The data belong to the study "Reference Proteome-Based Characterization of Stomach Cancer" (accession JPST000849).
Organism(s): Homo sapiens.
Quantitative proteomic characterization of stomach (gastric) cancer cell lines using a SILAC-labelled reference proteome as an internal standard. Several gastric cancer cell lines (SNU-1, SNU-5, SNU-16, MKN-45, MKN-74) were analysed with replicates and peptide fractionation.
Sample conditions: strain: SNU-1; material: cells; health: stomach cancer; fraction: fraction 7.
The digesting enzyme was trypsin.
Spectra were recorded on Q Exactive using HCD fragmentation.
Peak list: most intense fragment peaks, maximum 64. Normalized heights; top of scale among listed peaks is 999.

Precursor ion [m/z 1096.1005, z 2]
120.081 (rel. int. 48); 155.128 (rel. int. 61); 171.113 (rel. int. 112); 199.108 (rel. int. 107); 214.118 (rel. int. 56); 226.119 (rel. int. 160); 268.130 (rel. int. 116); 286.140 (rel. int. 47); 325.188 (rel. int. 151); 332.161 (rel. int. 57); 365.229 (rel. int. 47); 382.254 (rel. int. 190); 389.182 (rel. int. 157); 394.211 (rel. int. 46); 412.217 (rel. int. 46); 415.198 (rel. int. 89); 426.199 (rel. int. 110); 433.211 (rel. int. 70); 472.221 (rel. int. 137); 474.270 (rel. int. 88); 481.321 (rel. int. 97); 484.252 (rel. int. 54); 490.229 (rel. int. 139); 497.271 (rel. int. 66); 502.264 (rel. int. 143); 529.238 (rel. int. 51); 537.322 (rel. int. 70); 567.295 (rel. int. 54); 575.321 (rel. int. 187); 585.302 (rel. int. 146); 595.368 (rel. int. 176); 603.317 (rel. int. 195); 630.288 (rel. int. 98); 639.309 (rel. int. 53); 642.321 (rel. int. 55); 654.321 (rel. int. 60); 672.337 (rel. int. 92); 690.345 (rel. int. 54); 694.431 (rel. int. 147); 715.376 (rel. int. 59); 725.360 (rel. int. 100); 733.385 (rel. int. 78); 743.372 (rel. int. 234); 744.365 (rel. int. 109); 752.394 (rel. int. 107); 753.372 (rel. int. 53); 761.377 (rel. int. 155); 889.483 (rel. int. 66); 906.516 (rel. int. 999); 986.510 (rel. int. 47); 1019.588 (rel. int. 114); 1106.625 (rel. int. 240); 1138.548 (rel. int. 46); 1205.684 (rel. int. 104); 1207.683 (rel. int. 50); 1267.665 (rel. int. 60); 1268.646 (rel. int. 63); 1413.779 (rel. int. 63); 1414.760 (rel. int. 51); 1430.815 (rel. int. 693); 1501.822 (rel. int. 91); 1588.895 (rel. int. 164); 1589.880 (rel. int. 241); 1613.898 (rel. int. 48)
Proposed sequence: TPSFGISAPQVSIPDVNVNLK[Label:13C(6)15N(2)]
Confidence: 0.99
Elemental formula: C92[13C]6H159N23[15N]2O31
Calculated mass: 2190.1776 Da
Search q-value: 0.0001
From protein: Neuroblast differentiation-associated protein AHNAK (AHNAK, Q09666)
Location: 5184-5204
Ion assignments: 120.081 Imm-F; 155.128 y1; 171.113 a2; 199.108 b2; 214.118 internal VN; 226.119 internal PQ; 268.130 b3-H2O; 286.140 b3; 325.188 internal PQV; 332.161 internal PSF; 365.229 y3-NH3; 382.254 y3; 389.182 internal PSFG; 412.217 internal PQVS; 415.198 b4-H2O; 426.199 internal PDVN; 433.211 b4; 472.221 b5-H2O; 481.321 y4; 490.229 b5; 502.264 internal PSFGI; 575.321 a6; 585.302 b6-H2O; 595.368 y5; 603.317 b6; 639.309 internal PDVNVN; 672.337 b7-H2O; 690.345 b7; 694.431 y6; 733.385 a8; 743.372 b8-H2O; 761.377 b8; 889.483 y8-NH3; 906.516 y8; 986.510 b10; 1019.588 y9; 1106.625 y10; 1205.684 y11; 1267.665 b13-H2O; 1268.646 b13-NH3; 1413.779 y13-NH3; 1430.815 y13; 1501.822 y14; 1588.895 y15